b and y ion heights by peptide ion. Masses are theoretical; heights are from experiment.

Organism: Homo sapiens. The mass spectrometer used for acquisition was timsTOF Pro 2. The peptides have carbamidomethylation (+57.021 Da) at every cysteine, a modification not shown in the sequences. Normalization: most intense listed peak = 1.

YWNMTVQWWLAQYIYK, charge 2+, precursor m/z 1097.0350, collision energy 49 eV
464.193 = 0.89 "b(3)"
696.281 = 1.00 "b(5)"
898.503 = 0.50 "y(7)"
1084.583 = 0.53 "y(8)"
1398.720 = 0.30 "y(10)"
1408.651 = 0.44 "b(10)"

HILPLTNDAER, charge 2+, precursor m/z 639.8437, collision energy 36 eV
251.150 = 0.43 "b(2)"
304.162 = 0.32 "y(2)"
364.234 = 0.40 "b(3)"
375.199 = 0.03 "y(3)"
574.371 = 0.20 "b(5)"
604.269 = 0.15 "y(5)"
705.316 = 0.27 "y(6)"
818.400 = 0.27 "y(7)"
915.453 = 1.00 "y(8)"
1028.537 = 0.28 "y(9)"
1141.621 = 0.22 "y(10)"

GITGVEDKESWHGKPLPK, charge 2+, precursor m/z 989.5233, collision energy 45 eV
428.250 = 0.66 "b(5)"
454.302 = 1.00 "y(4)"
639.419 = 0.44 "y(6)"
672.320 = 0.80 "b(7)"
776.478 = 0.58 "y(7)"
800.415 = 0.64 "b(8)"
962.557 = 0.48 "y(8)"
1049.589 = 0.66 "y(9)"
1306.727 = 0.82 "y(11)"
1339.628 = 0.69 "b(12)"

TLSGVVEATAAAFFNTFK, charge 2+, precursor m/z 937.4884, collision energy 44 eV
458.261 = 0.76 "b(5)"
656.340 = 0.55 "y(5)"
803.409 = 0.81 "y(6)"
858.457 = 0.61 "b(9)"
874.446 = 1.00 "y(7)"
945.483 = 0.43 "y(8)"
1016.520 = 0.62 "y(9)"
1117.568 = 0.65 "y(10)"
1188.605 = 0.54 "y(11)"
1317.647 = 0.79 "y(12)"